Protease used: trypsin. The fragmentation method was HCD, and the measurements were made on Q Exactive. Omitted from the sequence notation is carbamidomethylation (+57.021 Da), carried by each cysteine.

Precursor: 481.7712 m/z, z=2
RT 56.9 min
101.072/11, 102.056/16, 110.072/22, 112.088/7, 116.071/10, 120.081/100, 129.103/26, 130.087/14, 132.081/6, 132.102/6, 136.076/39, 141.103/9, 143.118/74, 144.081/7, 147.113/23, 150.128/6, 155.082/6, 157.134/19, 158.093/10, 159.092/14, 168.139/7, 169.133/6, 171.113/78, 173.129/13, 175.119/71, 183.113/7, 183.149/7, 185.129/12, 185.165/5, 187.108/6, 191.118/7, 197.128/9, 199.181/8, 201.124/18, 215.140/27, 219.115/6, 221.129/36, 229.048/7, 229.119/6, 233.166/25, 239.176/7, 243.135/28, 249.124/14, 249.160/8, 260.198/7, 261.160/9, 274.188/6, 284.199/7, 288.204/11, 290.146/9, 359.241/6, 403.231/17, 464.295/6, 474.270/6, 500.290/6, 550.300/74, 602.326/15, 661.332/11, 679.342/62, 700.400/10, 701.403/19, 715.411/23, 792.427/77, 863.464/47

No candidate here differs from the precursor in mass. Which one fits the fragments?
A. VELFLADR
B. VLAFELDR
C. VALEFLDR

Selected: C, VALEFLDR. The matched b and y ions number 5 for A, 6 for B and 9 for C.

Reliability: 99%
Peaks accounted for:
102.06  imm. E
112.09  imm. R-NH3
120.08  imm. F
143.12  a2
157.13  internal-AL-CO
158.09  y1-NH3
171.11  b2
175.12  y1
185.13  internal-AL
201.12  internal-LD-CO
215.14  internal-LE-CO
229.12  internal-LD
233.17  internal-FL-CO
243.14  internal-LE
261.16  internal-FL
284.20  b3
290.15  y2
403.23  y3
550.30  y4
661.33  y5-H2O
679.34  y5
792.43  y6
863.46  y7